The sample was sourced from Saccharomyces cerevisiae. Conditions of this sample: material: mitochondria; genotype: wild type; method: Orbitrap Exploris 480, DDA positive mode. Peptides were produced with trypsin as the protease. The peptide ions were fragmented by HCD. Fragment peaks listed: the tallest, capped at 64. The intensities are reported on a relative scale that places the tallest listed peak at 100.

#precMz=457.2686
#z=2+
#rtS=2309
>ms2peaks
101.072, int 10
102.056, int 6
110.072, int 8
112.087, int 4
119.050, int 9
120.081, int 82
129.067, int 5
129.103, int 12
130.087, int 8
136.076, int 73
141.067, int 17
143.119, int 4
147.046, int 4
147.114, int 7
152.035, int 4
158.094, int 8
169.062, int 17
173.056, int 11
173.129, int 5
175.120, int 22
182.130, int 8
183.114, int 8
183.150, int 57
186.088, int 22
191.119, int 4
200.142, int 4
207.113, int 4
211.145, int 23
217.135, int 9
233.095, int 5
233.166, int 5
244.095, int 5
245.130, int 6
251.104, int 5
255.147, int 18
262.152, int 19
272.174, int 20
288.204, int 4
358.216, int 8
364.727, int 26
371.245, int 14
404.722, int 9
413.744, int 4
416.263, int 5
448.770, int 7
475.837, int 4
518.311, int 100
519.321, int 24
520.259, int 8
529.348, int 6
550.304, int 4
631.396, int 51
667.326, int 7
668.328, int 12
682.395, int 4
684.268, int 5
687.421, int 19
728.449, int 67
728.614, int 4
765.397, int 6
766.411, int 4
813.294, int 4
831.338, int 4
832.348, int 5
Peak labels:
175.120  y1
272.174  y2
371.245  y3
518.311  y4
631.396  y5
728.449  y6
364.727  y6^2+
186.088  b2
169.062  b2-NH3
158.094  a2
255.147  a3
183.150  internal-PL-CO
211.145  internal-PL
358.216  internal-PLF
112.087  Imm-R-NH3
120.081  Imm-F
Match: ANPLFVPR (0.99)
Error: +4.9 ppm
Share of listed intensity explained: 57%
Bond coverage: 6 of 7
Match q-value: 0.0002
Protein's organism: Saccharomyces cerevisiae
Precursor neutral mass: 912.523 Da